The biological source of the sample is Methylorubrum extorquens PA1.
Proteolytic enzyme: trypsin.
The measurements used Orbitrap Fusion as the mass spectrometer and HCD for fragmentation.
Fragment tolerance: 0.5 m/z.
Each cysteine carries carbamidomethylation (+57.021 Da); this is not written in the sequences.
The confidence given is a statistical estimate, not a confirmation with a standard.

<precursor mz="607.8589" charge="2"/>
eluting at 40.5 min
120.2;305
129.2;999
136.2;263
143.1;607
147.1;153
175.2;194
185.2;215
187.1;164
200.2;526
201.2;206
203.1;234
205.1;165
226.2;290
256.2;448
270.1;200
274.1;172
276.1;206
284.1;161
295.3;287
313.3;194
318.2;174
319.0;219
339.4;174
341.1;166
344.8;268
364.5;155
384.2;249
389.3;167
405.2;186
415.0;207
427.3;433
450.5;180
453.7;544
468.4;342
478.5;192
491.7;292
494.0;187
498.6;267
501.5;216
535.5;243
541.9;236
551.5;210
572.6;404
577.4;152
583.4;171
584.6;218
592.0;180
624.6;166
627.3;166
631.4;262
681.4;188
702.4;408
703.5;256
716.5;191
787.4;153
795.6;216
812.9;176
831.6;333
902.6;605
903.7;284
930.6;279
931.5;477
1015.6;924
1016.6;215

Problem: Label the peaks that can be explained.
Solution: 175.2 y(1), 276.1 y(2), 389.3 y(3), 631.4 y(5), 702.4 y(6), 831.6 y(7), 902.6 y(8), 1015.6 y(9), 572.6 y(10)^2, 200.2 b(2), 313.3 b(3), 384.2 b(4), 295.3 b(3)-H2O, 903.7 y(8) isotope, 1016.6 y(9) isotope

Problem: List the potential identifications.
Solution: AKLAEAIELTR
Estimated confidence: near certain, 99%

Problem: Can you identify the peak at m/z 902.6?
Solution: The peak at m/z 902.6 is the ion y(8), which here means the last 8 residues (AEAIELTR), charge 1+.

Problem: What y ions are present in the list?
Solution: y1, y2, y3, y5, y6, y7, y8, y9 and y10.